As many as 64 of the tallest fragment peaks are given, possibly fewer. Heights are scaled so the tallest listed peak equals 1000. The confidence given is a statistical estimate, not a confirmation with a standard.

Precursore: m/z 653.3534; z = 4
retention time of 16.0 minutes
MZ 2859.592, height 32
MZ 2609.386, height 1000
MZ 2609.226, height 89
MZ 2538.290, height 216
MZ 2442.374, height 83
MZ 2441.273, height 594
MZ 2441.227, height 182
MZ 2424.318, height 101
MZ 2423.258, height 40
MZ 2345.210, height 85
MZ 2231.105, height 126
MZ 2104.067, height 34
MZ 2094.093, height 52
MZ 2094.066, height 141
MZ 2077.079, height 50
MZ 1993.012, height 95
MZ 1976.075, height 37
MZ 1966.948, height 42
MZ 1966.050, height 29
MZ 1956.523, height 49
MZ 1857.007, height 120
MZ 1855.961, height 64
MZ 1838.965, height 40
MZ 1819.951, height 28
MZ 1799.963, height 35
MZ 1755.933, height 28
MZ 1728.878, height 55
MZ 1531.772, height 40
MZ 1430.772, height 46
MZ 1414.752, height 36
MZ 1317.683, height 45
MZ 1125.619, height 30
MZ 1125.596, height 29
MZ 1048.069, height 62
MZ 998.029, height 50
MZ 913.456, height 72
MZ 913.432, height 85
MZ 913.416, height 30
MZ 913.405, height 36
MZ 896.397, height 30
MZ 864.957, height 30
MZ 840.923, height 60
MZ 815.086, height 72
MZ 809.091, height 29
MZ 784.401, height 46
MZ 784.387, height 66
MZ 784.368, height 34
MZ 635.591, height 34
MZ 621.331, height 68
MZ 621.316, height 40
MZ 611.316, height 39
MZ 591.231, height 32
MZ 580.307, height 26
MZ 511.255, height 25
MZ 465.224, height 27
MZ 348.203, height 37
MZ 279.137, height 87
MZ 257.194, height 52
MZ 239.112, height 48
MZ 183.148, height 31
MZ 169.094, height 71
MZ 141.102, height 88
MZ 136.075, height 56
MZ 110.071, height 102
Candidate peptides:
1) APPIHTHGLIREYIVEYSRSGSK	90%
Formula: C117H184N34O34
Theoretical neutral mass: 2609.3714 Da
Precursor mass error: +5.0 ppm
Intensity explained: 22%
Bonds covered: 11 of 22
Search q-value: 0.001
Observed mass: 2609.384 Da
Fragment ions: imm. H = 110.071, imm. Y = 136.075, a2 = 141.102, b2 = 169.094, int PIH = 348.203, y6 = 621.331, y22(4+) = 635.591, y7 = 784.401, y8-NH3 = 896.397, y8 = 913.432, y18(2+) = 1048.069, y10 = 1125.596, y15 = 1799.963, y16-H2O = 1838.965, y16 = 1857.007, b18 = 2077.079, y20 = 2345.210, y21-H2O = 2424.318

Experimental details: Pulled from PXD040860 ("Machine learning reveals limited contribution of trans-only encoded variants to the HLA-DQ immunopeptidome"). Taxonomy: Homo sapiens. Sample details: run type: fraction series; strain: IHW09084; material: HLA-homozygous B lymphoblastoid cells; medium: RPMI with 15% fetal bovine serum and sodium pyruvate; extract: HLA-DQ-bound peptides (SPVL3 antibody affinity eluate); fraction: RP-HPLC fraction 22. The experiment did not involve protease digestion of the sample. Source instrument: TripleTOF 5600.